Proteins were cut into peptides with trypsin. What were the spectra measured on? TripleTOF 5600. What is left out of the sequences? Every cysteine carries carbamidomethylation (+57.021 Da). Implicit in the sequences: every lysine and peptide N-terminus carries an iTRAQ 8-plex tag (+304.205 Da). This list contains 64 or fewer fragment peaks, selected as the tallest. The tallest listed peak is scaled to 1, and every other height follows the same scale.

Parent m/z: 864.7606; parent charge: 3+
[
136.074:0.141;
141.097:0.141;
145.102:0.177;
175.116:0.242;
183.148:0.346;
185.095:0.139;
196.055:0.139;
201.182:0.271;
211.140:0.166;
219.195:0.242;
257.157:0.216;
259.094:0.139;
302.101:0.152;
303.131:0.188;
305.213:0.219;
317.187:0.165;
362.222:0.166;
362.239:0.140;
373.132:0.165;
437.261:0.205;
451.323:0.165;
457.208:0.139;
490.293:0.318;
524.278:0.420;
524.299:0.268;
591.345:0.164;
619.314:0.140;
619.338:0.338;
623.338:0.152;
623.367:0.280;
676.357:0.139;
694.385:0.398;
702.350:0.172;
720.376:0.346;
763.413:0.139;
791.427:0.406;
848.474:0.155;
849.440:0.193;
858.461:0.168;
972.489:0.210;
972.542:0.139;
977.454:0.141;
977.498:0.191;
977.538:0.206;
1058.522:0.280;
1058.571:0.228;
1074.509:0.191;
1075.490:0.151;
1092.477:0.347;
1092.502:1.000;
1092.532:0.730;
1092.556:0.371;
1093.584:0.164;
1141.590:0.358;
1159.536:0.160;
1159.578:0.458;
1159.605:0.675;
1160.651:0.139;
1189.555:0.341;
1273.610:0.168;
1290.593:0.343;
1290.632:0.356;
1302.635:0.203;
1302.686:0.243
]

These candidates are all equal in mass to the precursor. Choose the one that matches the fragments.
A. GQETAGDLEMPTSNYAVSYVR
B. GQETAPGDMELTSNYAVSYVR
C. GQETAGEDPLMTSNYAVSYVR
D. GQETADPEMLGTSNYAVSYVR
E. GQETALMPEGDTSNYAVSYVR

C, that is, GQETAGEDPLMTSNYAVSYVR.

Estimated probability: 0.99
Identified fragments:
175.116 → y1
524.278 → y4
694.385 → y6
1058.522 → y9
1159.578 → y10
1290.632 → y11
702.350 → y12^2
362.239 → b1
490.293 → b2
619.338 → b3
720.376 → b4
791.427 → b5
977.498 → b7
1092.502 → b8
1189.555 → b9
1302.635 → b10
257.157 → y2-NH3
1273.610 → y11-NH3
1074.509 → b8-H2O
1075.490 → b8-NH3
591.345 → a3
303.131 → TSN internal
373.132 → AGED internal
457.208 → DPLM internal
136.074 → immonium Y
305.213 → cleaved tag